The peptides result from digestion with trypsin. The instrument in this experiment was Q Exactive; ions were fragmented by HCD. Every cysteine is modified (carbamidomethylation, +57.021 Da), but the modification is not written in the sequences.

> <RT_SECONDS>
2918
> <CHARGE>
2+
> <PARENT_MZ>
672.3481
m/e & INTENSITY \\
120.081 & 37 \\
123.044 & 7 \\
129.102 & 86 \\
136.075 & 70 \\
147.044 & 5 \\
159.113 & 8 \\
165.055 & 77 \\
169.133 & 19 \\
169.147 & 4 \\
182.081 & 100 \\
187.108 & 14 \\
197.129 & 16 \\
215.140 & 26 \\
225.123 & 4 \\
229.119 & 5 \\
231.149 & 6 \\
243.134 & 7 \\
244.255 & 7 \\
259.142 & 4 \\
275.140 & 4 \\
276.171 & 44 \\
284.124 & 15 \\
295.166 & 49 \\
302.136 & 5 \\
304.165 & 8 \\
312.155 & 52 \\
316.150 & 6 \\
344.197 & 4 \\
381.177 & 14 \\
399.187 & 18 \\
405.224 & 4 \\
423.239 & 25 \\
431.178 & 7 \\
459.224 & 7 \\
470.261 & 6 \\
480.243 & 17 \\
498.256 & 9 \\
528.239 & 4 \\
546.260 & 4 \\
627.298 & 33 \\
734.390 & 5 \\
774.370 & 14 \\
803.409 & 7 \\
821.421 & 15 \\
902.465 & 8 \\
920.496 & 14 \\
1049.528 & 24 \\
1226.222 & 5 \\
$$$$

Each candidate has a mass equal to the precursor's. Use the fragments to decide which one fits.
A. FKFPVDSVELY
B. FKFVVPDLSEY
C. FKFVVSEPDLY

A
b and y ions matched in the spectrum: 8 for A, 3 for B and 5 for C.

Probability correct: 0.99
What each peak is:
182.081: y(1) +Y
295.166: y(2) +L
276.171: b(2) +FK
423.239: b(3) +F
734.390: b(6) +PVD
821.421: b(7) +S
920.496: b(8) +V
1049.528: b(9) +E
259.142: b(2)-NH3
803.409: b(7)-H2O
159.113: internal SV-CO
169.133: internal PV-CO
187.108: internal SV
197.129: internal PV
215.140: internal EL-CO
225.123: internal EL-H2O
229.119: internal VE
243.134: internal EL
284.124: internal VDS-H2O
302.136: internal VDS
312.155: internal PVD
316.150: internal SVE
344.197: internal FPV
399.187: internal PVDS
431.178: internal DSVE
459.224: internal FPVD
498.256: internal PVDSV
627.298: internal PVDSVE
120.081: imm(F)
136.075: imm(Y)